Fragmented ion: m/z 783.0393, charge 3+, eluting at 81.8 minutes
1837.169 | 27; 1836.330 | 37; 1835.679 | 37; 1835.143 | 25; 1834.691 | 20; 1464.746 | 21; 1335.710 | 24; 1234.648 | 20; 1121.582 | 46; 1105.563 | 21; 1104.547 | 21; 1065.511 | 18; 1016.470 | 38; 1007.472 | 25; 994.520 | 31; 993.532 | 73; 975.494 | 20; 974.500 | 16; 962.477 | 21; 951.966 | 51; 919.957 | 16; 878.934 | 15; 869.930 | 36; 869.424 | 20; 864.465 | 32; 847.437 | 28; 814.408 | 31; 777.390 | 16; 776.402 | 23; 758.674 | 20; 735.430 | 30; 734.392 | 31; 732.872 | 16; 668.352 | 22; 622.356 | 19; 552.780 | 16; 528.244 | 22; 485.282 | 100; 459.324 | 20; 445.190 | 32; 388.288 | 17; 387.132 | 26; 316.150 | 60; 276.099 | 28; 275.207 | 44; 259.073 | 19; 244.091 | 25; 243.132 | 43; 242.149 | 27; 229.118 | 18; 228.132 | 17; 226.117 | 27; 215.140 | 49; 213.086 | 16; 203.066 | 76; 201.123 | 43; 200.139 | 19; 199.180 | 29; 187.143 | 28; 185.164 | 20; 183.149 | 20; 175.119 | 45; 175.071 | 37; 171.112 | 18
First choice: SDLEM[+15.9949]QYETLQEELM[+31.9898]ALKK - strong
Mods: oxidation on M5 and dioxidation on M15 | Order taken from the database: S1-D2, M5-Q6
Assigned peaks:
275.207	y2
388.288	y3
459.324	y4
622.356	y5
735.430	y6
864.465	y7
993.532	y8
1121.582	y9
1234.648	y10
1335.710	y11
668.352	y11++
1464.746	y12
732.872	y12++
814.408	y13++
951.966	y15++
1016.470	y16++
203.066	b2
316.150	b3
445.190	b4
847.437	y7-NH3
975.494	y8-H2O
1104.547	y9-NH3
552.780	y9-NH3++
869.424	y14-H2O++
869.930	y14-NH3++
919.957	y15-CH4SO++
1007.472	y16-H2O++
175.071	a2
201.123	internal DL-CO
229.118	internal DL
242.149	internal LQ
243.132	internal LE
276.099	internal M[+15.9949]Q

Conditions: The sample was obtained from Homo sapiens. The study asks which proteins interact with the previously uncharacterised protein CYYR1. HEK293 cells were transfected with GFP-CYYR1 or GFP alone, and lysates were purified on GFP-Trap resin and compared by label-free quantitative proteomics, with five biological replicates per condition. Sample details: strain: HEK293; material: cell lysate; extract: GFP-Trap affinity pull-down. Protein digestion was performed with trypsin. Spectra were acquired by HCD fragmentation; the instrument was Q Exactive HF-X.